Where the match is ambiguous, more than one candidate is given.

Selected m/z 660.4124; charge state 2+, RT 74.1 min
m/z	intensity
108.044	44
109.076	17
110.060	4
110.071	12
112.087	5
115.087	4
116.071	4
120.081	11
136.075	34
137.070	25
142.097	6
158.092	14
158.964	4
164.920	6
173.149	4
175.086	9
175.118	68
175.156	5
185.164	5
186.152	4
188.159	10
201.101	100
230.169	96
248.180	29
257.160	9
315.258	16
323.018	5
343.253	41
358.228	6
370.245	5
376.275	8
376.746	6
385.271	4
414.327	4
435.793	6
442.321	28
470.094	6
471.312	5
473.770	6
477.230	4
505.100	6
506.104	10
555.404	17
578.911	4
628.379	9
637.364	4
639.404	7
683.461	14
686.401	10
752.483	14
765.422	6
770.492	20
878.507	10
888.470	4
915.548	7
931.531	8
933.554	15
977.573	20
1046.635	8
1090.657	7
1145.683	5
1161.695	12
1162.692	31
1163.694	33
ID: [TMT6plex]-LVIQSYLVR
How sure: firm
Next best: none close
Elemental formula: C59[13C]4H107N14[15N]O15
Mass error: -5.5 ppm
Source protein: Intraflagellar transport protein 25 homolog (Ift25, Q9D6H2)
Residues: 62-70
Precursor neutral mass: 1318.810 Da
Order taken from the database: none
What each peak is:
108.044	44	?
109.076	17	?
110.060	4	?
110.071	12	?
112.087	5	immonium R-NH3
115.087	4	?
116.071	4	?
120.081	11	?
136.075	34	immonium Y
137.070	25	?
142.097	6	?
158.092	14	y1-NH3
158.964	4	?
164.920	6	?
173.149	4	?
175.086	9	?
175.118	68	y1
175.156	5	?
185.164	5	?
186.152	4	?
188.159	10	?
201.101	100	?
230.169	96	intact tag
248.180	29	?
257.160	9	y2-NH3
315.258	16	a1
323.018	5	?
343.253	41	b1
358.228	6	?
370.245	5	y3-NH3
376.275	8	?
376.746	6	?
385.271	4	?
414.327	4	a2
435.793	6	?
442.321	28	b2
470.094	6	?
471.312	5	?
473.770	6	?
477.230	4	?
505.100	6	?
506.104	10	?
555.404	17	b3
578.911	4	?
628.379	9	?
637.364	4	y5
639.404	7	?
683.461	14	b4
686.401	10	?
752.483	14	b5-H2O
765.422	6	y6
770.492	20	b5
878.507	10	y7
888.470	4	?
915.548	7	b6-H2O
931.531	8	?
933.554	15	b6
977.573	20	y8
1046.635	8	b7
1090.657	7	?
1145.683	5	?
1161.695	12	?
1162.692	31	?
1163.694	33	?

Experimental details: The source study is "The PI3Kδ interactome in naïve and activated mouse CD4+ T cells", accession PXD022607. organism=Mus musculus. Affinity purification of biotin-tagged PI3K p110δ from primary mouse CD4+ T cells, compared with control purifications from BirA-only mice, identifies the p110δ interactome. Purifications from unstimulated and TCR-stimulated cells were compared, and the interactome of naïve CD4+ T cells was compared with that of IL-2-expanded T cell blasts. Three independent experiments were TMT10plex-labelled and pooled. Conditions of this sample: material: CD4+ T cell blasts; extract: streptavidin affinity purification; mixed: p110δ-AviTag vs control pull-down, unstimulated vs TCR-stimulated. Proteins were subjected to digestion with trypsin. For these measurements the instrument was Q Exactive Plus and fragmentation was done by HCD.